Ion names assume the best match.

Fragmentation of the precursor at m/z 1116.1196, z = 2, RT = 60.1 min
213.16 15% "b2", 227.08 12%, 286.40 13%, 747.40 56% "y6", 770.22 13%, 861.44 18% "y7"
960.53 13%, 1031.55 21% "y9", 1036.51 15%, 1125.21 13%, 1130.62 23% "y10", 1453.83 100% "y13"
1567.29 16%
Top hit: VIYTTAEPLIVAVNPFQDLK
Assignment confidence: very likely, 90%
Elemental formula: C105H167N23O30; Calculated mass: 2230.2249 Da; Mass error: -0.1 ppm; Matched intensity: 71%; Cleavages seen: 6 of 19; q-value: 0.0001; Taxon: Toxoplasma gondii; Precursor neutral mass: 2230.225 Da; Stretches of unproven order: V1-I2, Y3-E7, P8-I10, A12-V13, P15-K20

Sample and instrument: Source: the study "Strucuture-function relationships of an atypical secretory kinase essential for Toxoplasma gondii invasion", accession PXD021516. Biological source: Toxoplasma gondii GT1. Toxoplasma gondii tachyzoites with the rhoptry kinase RON13 knocked down were compared with parental parasites. RON4 was immunoprecipitated and analysed by mass spectrometry to study the RON complex. The study aims to show how RON13 affects phosphorylation and invasion. Enzyme: trypsin. Which instrument? Q Exactive Plus.